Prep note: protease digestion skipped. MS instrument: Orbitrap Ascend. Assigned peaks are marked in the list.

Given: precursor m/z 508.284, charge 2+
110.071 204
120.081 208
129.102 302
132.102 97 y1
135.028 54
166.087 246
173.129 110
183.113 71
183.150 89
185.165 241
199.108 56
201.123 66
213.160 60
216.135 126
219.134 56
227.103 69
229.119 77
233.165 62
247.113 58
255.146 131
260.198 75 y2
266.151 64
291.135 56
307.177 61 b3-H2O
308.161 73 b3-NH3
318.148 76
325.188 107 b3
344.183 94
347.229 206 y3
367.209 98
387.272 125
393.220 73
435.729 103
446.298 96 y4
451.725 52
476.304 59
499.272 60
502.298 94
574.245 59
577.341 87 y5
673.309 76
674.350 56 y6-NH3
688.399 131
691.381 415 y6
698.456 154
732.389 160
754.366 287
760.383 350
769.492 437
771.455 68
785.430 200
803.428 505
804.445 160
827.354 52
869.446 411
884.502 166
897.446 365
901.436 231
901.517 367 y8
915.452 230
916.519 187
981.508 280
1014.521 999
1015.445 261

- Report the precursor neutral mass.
  Multiplying (m/z − 1.00728) by 2 gives a neutral mass of 1014.553 Da.

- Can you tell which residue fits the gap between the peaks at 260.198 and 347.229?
  Observed 87.031, residue mass 87.032, matched to serine (S).

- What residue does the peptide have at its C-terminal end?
  Leucine or isoleucine, L/I.

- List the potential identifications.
  1. NPINMVSKL (99%)